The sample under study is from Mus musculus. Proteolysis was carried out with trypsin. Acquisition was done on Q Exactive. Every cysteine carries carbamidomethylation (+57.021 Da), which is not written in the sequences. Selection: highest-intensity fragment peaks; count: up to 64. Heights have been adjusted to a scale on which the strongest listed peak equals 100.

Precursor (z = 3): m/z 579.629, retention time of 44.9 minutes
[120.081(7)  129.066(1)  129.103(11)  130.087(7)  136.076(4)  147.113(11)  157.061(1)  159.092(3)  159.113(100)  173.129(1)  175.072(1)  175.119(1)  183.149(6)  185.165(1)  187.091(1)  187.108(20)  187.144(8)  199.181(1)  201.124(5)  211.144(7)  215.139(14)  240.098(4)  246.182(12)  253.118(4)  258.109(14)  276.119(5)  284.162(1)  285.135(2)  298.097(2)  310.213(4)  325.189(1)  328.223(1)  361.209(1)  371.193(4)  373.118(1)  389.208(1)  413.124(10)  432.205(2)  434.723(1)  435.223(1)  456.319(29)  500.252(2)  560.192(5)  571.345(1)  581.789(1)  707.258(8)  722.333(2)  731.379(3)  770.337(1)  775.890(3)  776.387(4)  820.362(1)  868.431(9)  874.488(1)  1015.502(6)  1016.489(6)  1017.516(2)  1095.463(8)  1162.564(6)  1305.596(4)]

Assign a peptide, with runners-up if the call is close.
SVSSTIFFHCDPLVK [0.99]

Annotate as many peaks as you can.
y1 at 147.113, y2 at 246.182, y4 at 456.319, y5 at 571.345, y6 at 731.379, y7 at 868.431, y7^2 at 434.723, y8 at 1015.502, y9 at 1162.564, y9^2 at 581.789, y13^2 at 775.890, b2 at 187.108, y1-H2O at 129.103, y1-NH3 at 130.087, a2 at 159.113, internal-SS-H2O at 157.061, internal-SS at 175.072, internal-PL-CO at 183.149, internal-TI-CO at 187.144, internal-PL at 211.144, internal-TI at 215.139, internal-SST-H2O at 258.109, internal-SST at 276.119, internal-FH at 285.135, internal-HC at 298.097, internal-PLV at 310.213, internal-CDP at 373.118, internal-HCD at 413.124, internal-FFH at 432.205, internal-FHCD at 560.192, F immonium at 120.081, y13^2 13C at 776.387

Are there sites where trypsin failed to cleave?
No missed cleavages.

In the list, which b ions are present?
b2.

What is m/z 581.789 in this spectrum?
m/z 581.789 represents y9^2, namely the last 9 residues (FFHCDPLVK), charge 2+.